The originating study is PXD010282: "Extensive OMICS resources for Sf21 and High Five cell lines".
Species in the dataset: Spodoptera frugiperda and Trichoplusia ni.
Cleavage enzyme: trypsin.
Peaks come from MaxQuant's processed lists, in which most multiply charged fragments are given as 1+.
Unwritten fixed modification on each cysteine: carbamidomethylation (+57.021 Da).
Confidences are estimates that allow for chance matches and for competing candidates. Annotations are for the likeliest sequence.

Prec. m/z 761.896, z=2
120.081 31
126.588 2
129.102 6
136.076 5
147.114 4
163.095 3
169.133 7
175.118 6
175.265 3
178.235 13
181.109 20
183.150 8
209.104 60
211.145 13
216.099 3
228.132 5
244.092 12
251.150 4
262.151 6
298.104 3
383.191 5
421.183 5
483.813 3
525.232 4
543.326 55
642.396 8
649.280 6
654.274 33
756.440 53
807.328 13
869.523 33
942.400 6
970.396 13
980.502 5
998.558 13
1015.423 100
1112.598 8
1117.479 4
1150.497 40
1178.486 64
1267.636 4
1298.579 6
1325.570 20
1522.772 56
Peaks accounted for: 175.118 = y(1) +R; 262.151 = y(2) +S; 543.326 = y(5) +PAI; 642.396 = y(6) +V; 756.440 = y(7) +N; 869.523 = y(8) +I; 998.558 = y(9) +E; 1112.598 = y(10) +N; 298.104 = b(3) +(pyro)-QGE; 525.232 = b(5) +IN; 654.274 = b(6) +E
Candidates:
#1 (pyro)-QGEINEINVPAISR [99%]
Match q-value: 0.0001
Precursor neutral mass: 1521.777 Da
Stretches of unproven order: Q1-E3, P10-I12